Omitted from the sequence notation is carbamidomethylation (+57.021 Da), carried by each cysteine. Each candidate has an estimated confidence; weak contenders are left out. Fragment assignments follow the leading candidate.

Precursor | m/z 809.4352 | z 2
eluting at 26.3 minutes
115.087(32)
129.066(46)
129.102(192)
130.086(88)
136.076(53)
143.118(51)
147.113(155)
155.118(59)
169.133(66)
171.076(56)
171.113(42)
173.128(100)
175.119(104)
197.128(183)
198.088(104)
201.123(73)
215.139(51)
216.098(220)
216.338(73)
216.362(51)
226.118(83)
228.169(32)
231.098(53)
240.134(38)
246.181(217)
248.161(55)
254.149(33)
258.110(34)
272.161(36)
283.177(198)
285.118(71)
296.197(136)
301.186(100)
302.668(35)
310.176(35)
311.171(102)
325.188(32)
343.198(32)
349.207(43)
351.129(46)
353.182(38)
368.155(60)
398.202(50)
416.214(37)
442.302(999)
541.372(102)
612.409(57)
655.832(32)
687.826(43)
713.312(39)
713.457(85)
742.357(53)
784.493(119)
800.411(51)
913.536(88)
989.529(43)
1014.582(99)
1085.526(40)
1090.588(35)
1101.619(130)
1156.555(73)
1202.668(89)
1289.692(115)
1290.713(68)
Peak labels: 147.113 is y1, 246.181 is y2, 442.302 is y4, 541.372 is y5, 612.409 is y6, 713.457 is y7, 784.493 is y8, 913.536 is y9, 1014.582 is y10, 1101.619 is y11, 1202.668 is y12, 1289.692 is y13, 129.066 is b2, 216.098 is b3, 416.214 is b5, 129.102 is y1-H2O, 130.086 is y1-NH3, 228.169 is y2-H2O, 198.088 is b3-H2O, 311.171 is b4-H2O, 398.202 is b5-H2O, 143.118 is internal-AV-CO, 169.133 is internal-VP-CO, 171.113 is internal-AV, 173.128 is internal-SI-CO, 197.128 is internal-VP, 201.123 is internal-SI, 231.098 is internal-TE, 254.149 is internal-TAV-H2O, 272.161 is internal-TAV, 296.197 is internal-VPV, 343.198 is internal-ATAV
Suggested sequence: AGSISTSTEATAVPVVK
P(correct): 0.99
Mods: none
Intensity explained: 68%
Backbone bonds with an ion: 14 of 16
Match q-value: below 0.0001
From protein: Guanine nucleotide exchange factor (EmuJ_000076400, A0A087VXV0)
Observed mass: 1616.856 Da
Stretches of unproven order: A1-G2, P14-V15

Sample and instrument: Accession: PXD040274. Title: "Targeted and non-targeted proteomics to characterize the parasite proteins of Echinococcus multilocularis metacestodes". The biological source of the sample is Echinococcus multilocularis. Sample details: material: metacestode vesicle tissue; method: nanoLC C18, Q Exactive, data-dependent label-free. Protease: trypsin. Fragmented by HCD.